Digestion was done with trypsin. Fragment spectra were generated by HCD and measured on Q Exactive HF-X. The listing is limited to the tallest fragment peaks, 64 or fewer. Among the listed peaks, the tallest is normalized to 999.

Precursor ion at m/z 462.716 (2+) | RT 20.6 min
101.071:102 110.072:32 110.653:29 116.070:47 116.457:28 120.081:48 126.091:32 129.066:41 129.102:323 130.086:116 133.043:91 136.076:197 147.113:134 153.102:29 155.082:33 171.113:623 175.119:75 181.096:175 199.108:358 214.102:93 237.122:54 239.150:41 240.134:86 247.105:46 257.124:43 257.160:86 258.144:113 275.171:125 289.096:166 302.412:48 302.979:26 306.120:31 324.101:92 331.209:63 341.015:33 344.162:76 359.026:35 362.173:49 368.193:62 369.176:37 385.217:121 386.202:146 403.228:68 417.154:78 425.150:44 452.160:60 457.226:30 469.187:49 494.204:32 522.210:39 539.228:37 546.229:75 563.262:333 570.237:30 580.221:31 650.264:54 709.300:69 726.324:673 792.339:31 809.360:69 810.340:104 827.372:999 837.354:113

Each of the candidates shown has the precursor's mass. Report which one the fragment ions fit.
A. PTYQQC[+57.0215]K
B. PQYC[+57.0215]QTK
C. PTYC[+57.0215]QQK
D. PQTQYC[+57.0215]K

C, namely PTYC[+57.0215]QQK.

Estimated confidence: high
Fragment annotation:
* 147.11 = y1
* 275.17 = y2
* 403.23 = y3
* 563.26 = y4
* 726.32 = y5
* 827.37 = y6
* 199.11 = b2
* 362.17 = b3
* 522.21 = b4
* 650.26 = b5
* 129.10 = y1-H2O
* 130.09 = y1-NH3
* 257.16 = y2-H2O
* 258.14 = y2-NH3
* 385.22 = y3-H2O
* 386.20 = y3-NH3
* 546.23 = y4-NH3
* 709.30 = y5-NH3
* 809.36 = y6-H2O
* 810.34 = y6-NH3
* 181.10 = b2-H2O
* 344.16 = b3-H2O
* 171.11 = a2
* 494.20 = a4
* 257.12 = int QQ
* 289.10 = int C[+57.0215]Q
* 324.10 = int YC[+57.0215]
* 417.15 = int C[+57.0215]QQ
* 425.15 = int TYC[+57.0215]
* 452.16 = int YC[+57.0215]Q
* 580.22 = int YC[+57.0215]QQ
* 101.07 = imm. Q
* 133.04 = imm. C(cam)
* 136.08 = imm. Y